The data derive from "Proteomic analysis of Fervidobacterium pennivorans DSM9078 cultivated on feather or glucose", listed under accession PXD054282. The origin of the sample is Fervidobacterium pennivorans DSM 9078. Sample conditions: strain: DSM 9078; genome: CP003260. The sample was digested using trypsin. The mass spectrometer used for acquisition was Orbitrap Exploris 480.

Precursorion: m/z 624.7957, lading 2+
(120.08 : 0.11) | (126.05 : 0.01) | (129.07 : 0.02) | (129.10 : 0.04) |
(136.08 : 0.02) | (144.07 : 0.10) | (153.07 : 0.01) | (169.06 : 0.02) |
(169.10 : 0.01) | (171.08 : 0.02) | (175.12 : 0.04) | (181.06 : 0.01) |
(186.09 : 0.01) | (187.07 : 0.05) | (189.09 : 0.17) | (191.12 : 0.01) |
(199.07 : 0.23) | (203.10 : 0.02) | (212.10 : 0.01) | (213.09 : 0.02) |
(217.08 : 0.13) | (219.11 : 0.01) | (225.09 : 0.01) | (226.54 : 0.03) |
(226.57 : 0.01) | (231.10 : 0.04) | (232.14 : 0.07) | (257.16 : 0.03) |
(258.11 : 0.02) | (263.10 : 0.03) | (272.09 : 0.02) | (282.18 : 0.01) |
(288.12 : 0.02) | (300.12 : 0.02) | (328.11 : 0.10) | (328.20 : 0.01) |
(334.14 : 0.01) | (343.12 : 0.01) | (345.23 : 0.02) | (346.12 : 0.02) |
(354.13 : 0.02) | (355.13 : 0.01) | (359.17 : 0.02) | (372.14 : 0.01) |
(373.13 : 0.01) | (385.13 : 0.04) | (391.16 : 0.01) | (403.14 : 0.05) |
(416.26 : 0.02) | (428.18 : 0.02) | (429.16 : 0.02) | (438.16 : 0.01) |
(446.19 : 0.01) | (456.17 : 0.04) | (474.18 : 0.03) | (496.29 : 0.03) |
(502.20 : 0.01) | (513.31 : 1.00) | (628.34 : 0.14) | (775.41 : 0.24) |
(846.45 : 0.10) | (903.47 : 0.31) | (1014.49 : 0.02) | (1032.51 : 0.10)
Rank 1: DTEGAFDPALGR - 99%
Modifications: none | Formula: C53H81N15O20 | Monoisotopic mass: 1247.5782 Da | Precursor mass error: -1.1 ppm | Bonds covered: 10 of 11 | Species: Fervidobacterium pennivorans
Peak labels:
* 120.08 = imm(F)
* 129.07 = int(GA)
* 169.06 = int(EG-H2O)
* 169.10 = int(PA)
* 175.12 = y1
* 187.07 = int(EG)
* 189.09 = a2
* 191.12 = int(AF-CO)
* 199.07 = b2-H2O
* 203.10 = int(TE-CO)
* 213.09 = int(DP)
* 217.08 = b2
* 219.11 = int(AF)
* 231.10 = int(TE)
* 232.14 = y2
* 258.11 = int(EGA)
* 263.10 = int(FD)
* 282.18 = int(PAL)
* 288.12 = int(TEG)
* 328.11 = b3-H2O
* 328.20 = y3-NH3
* 334.14 = int(AFD)
* 345.23 = y3
* 346.12 = b3
* 385.13 = b4-H2O
* 391.16 = int(GAFD)
* 403.14 = b4
* 416.26 = y4
* 446.19 = a5
* 456.17 = b5-H2O
* 474.18 = b5
* 496.29 = y5-NH3
* 513.31 = y5
* 628.34 = y6
* 775.41 = y7
* 846.45 = y8
* 903.47 = y9
* 1014.49 = y10-H2O
* 1032.51 = y10